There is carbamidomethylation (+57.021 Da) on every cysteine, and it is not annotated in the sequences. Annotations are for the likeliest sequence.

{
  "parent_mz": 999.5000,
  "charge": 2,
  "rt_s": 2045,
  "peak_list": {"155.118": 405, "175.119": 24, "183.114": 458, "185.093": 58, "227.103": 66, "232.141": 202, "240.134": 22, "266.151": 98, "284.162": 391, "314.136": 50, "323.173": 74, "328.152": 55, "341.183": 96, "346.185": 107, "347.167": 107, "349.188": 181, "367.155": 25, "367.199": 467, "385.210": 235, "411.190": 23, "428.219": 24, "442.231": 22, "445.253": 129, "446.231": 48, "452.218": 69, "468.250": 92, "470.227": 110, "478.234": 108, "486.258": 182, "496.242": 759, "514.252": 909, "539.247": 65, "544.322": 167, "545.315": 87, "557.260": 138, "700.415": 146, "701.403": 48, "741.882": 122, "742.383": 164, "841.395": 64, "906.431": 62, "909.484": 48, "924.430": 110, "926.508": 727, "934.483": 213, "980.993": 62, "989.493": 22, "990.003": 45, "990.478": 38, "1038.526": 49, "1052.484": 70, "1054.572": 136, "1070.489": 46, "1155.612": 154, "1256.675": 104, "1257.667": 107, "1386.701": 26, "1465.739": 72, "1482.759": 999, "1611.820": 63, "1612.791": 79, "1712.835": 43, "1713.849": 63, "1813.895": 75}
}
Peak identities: [(175.119, "y1"), (185.093, "b2"), (232.141, "y2"), (328.152, "internal-TEP"), (346.185, "y3"), (385.210, "internal-EGVV"), (445.253, "y4"), (544.322, "y5"), (557.260, "internal-PETTQ"), (700.415, "y7"), (741.882, "y14^2"), (742.383, "y14^2 M+1"), (909.484, "y9-NH3"), (926.508, "y9"), (1054.572, "y10"), (1155.612, "y11"), (1465.739, "y14-NH3"), (1482.759, "y14"), (1712.835, "y16"), (1713.849, "y16 M+1"), (1813.895, "y17")]
Candidate sequences: {"[+42.0106]-AATTEPETTQPEGVVVNGR": "99%"}
Modifications: acetylation on the N-terminus | Molecular formula: C83H136N24O33 | Error: +7.6 ppm | Source protein: Beta-adducin (ADD2, P35612) | Residues: 634-652 | Protein's organism: Homo sapiens | Order not fixed by the main ion series: A1-A2, T4-E5, P6-T8, P11-E12, G13-V14

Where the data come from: The sample comes from Homo sapiens. Protein digestion was performed with trypsin. The experiment used HCD for fragmentation.